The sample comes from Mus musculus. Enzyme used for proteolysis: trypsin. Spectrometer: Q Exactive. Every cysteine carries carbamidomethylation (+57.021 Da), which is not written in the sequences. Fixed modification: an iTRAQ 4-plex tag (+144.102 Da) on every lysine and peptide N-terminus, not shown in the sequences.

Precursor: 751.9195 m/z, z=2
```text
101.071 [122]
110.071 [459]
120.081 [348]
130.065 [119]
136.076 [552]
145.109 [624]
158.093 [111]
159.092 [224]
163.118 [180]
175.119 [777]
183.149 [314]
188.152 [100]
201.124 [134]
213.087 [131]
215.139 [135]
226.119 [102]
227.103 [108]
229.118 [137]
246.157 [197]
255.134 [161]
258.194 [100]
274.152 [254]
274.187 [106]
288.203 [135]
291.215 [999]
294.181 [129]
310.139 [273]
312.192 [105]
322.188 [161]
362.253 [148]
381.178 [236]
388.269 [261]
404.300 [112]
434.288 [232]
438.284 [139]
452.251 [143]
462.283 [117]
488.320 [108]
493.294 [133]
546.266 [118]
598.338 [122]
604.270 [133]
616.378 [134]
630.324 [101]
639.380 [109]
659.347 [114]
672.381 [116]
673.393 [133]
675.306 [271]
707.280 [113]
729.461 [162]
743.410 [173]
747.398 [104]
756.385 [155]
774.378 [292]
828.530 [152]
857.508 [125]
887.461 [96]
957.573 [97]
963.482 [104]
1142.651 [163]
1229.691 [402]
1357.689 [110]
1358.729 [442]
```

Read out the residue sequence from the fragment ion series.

With a charge of 2+, the precursor at m/z 751.9195 amounts to 1501.824 Da as a neutral molecule.

y series (read from the C-terminus; start 19.018, water plus a proton):
y1 175.119: +156.101 = R
y2 288.203: +113.084 = L/I
y4 488.320: +200.117 = a gap, perhaps L/I + S, or T + V
y5 616.378: +128.058 = Q
y6 729.461: +113.083 = L/I
y7 828.530: +99.069 = V
y8 957.573: +129.043 = E
y10 1142.651: +185.078 = a gap, perhaps A + N, or G + Q
y11 1229.691: +87.040 = S
Intact peptide (MH+) less the final y ion: 273.14 = E with the terminal +144.10

b series | from N-terminus | start H+ (1.007):
b1 274.152: +273.145 = E with the terminal +144.10
b 546.266: +272.114 = an unread stretch
b 675.306: +129.040 = E
b 774.378: +99.072 = V
b 887.461: +113.083 = L/I

Combined: ES{185.078}EVLQ{200.117}LR. These steps give only the mass of each gap. Mass does not tell L from I, so L stands for either.

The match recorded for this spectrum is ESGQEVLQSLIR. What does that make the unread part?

Gap 185.078 -> GQ (185.080)
Gap 200.117 -> SL (200.116)
Calculated mass 1501.822 Da; observed 1501.824 Da.

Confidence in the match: 0.99
Peak annotations: y1 = 175.119 | y2 = 288.203 | y4 = 488.320 | y5 = 616.378 | y6 = 729.461 | y7 = 828.530 | y8 = 957.573 | y10 = 1142.651 | y11 = 1229.691 | b1 = 274.152 | b4 = 546.266 | b5 = 675.306 | b6 = 774.378 | b7 = 887.461 | y1-NH3 = 158.093 | a1 = 246.157 | prec-NH3++ = 743.410 | Imm-Q = 101.071 | whole tag = 145.109